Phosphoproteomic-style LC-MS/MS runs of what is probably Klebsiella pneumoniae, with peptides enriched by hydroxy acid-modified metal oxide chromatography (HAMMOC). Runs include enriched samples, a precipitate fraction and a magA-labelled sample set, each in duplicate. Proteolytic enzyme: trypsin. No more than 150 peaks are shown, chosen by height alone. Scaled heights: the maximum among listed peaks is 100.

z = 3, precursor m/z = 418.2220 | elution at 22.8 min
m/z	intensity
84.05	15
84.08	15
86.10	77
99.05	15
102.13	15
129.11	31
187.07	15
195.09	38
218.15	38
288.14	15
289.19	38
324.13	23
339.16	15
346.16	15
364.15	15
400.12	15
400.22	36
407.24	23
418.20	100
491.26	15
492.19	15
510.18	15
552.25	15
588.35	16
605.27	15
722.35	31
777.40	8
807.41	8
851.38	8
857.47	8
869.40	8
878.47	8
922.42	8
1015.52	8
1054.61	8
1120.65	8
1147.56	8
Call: LVHGEEGLEAAK
P(correct): 0.90
PTMs: none | Elemental formula: C54H89N15O19 | Mass error: -1.4 ppm | Explained intensity: 40% | Cleavages seen: 5 of 11 | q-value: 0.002 | Observed mass: 1251.644 Da | Stretches of unproven order: L1-G4, L8-E9, A11-K12
Fragment matches:
  218.15 y2
  289.19 y3
  588.35 y6
  407.24 b4
  722.35 b7
  129.11 y1-H2O
  400.22 y4-H2O
  84.08 imm K-NH3
  86.10 imm L/I